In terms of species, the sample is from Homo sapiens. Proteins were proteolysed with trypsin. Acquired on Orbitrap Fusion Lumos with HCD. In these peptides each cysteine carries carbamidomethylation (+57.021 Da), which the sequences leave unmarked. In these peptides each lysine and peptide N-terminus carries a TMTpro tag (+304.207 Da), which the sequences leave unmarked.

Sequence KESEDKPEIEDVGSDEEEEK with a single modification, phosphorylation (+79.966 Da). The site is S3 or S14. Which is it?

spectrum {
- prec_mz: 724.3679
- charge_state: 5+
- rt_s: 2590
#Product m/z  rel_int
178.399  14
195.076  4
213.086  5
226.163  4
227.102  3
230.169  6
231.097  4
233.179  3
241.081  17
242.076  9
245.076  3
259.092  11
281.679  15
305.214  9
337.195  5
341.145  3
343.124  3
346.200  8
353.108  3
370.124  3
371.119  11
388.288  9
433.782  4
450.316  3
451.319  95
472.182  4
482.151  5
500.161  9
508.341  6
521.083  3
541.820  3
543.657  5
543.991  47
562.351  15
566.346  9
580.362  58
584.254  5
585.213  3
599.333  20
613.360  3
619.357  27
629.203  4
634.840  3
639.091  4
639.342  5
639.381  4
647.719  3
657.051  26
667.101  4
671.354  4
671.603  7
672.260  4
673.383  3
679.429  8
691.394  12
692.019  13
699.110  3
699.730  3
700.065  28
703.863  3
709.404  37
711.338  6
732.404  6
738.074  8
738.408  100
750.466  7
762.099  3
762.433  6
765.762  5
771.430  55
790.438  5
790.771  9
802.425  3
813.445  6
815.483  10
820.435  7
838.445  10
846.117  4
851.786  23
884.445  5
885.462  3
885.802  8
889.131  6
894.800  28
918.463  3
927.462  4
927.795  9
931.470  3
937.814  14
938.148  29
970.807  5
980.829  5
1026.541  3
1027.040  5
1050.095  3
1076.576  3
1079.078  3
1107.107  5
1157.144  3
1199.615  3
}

S14 is the modified position, so the peptide reads KESEDKPEIEDVGS[+79.9663]DEEEEK. ion(s): b6 3+ at 543.991, b11 3+ at 738.408 and b12 3+ at 771.430 | fits: S14 | does not fit: S3.

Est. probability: 99%
Annotated peaks: y1 2+ 226.163, int(PE) 227.102, int(EE-CO) 231.097, int(EE-H2O) 241.081, int(ED) 245.076, int(EE) 259.092, y2-H2O 2+ 281.679, tag ion 305.214, y3-H2O 2+ 346.200, b2 2+ 433.782, y1 451.319, b4 2+ 541.820, b6 3+ 543.991, y2-H2O 562.351, y2 580.362, int(PEIED) 584.254, b5 2+ 599.333, b8 3+ 619.357, b9 3+ 657.051, y3-H2O 691.394, b10 3+ 700.065, y3 709.404, b11 3+ 738.408, b12 3+ 771.430, b13 3+ 790.438, b13 3+ isotope 790.771, b6 2+ 815.483, y4-H2O 820.435, y4 838.445, b15 3+ 884.445, b16 3+ 927.462, b16 3+ isotope 927.795, b11 2+ 1107.107